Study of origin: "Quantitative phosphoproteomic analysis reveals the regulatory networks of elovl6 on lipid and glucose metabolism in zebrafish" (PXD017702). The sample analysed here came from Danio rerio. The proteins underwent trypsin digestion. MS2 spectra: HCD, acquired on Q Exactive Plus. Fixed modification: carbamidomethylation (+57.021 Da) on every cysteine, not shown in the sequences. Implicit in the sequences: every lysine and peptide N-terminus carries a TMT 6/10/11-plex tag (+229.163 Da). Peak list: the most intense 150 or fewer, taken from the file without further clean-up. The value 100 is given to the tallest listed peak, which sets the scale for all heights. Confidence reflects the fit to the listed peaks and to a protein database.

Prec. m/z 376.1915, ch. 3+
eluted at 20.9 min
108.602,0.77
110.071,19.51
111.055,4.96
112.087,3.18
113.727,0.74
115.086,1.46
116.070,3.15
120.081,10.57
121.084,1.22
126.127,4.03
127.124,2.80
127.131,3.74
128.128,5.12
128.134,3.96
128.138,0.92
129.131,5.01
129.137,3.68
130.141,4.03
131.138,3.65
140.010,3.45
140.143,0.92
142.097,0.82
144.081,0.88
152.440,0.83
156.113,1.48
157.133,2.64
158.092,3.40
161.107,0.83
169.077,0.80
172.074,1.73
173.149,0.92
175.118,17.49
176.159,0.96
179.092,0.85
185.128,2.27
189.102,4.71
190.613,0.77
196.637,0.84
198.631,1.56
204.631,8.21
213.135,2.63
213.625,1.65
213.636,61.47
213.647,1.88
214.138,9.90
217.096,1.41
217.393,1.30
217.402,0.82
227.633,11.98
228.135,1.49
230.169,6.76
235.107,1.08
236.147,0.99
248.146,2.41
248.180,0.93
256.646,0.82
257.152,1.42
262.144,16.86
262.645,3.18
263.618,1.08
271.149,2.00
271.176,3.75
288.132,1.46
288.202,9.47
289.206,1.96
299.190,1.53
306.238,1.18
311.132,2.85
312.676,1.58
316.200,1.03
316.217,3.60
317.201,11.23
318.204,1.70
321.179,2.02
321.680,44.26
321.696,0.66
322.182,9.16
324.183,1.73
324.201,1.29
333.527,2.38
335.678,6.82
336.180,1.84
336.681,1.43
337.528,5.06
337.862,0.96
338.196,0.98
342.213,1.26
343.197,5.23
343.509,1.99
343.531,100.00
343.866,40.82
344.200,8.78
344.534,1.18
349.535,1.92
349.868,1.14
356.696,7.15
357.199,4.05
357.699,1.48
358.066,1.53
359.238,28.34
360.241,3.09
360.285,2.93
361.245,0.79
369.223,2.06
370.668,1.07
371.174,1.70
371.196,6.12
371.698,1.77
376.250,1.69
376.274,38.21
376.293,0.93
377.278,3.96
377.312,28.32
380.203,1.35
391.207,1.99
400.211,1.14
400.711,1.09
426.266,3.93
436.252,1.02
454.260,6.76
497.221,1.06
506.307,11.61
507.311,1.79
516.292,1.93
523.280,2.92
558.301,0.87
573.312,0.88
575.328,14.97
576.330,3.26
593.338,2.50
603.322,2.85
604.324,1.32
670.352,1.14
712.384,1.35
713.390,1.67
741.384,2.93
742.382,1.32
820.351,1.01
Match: SHS[+79.9663]FAIR
Est. probability: 0.99
Other candidates: none
Calculated monoisotopic mass: 1125.5535 Da
Precursor mass error: -0.7 ppm
Share of listed intensity explained: 57%
Backbone bonds with an ion: 6 of 6
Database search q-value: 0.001
Observed mass: 1125.553 Da
Fragment assignments: 110.071 [H immonium], 112.087 [R-NH3 immonium], 120.081 [F immonium], 121.084 [F immonium+i], 126.127 [tag reporter], 127.124 [tag reporter], 127.131 [tag reporter], 128.128 [tag reporter], 128.134 [tag reporter], 128.138 [tag reporter], 129.131 [tag reporter], 129.137 [tag reporter], 130.141 [tag reporter], 131.138 [tag reporter], 157.133 [internal AI-CO], 158.092 [y1-NH3], 175.118 [y1], 185.128 [internal AI], 227.633 [b2²⁺], 228.135 [b2²⁺+i], 230.169 [cleaved tag], 262.144 [b3-H3PO4²⁺], 262.645 [b3-H3PO4²⁺+i], 271.176 [y2-NH3], 288.202 [y2], 289.206 [y2+i], 311.132 [b3²⁺], 317.201 [b1], 318.204 [b1+i], 335.678 [b4-H3PO4²⁺], 336.180 [b4-H3PO4²⁺+i], 336.681 [b4-H3PO4²⁺+2i], 342.213 [y3-NH3], 343.531 [precursor-H3PO4³⁺], 343.866 [precursor-H3PO4³⁺+i], 344.200 [precursor-H3PO4³⁺+2i], 344.534 [precursor-H3PO4³⁺+3i], 356.696 [y6-H3PO4²⁺], 357.199 [y6-H3PO4²⁺+i], 357.699 [y6-H3PO4²⁺+2i], 359.238 [y3], 360.241 [y3+i], 361.245 [y3+2i], 371.196 [b5-H3PO4²⁺], 371.698 [b5-H3PO4²⁺+i], 426.266 [a2], 436.252 [b2-H2O], 454.260 [b2], 506.307 [y4], 507.311 [y4+i], 523.280 [b3-H3PO4], 575.328 [y5-H3PO4], 576.330 [y5-H3PO4+i], 670.352 [b4-H3PO4], 712.384 [y6-H3PO4], 741.384 [b5-H3PO4], 742.382 [b5-H3PO4+i]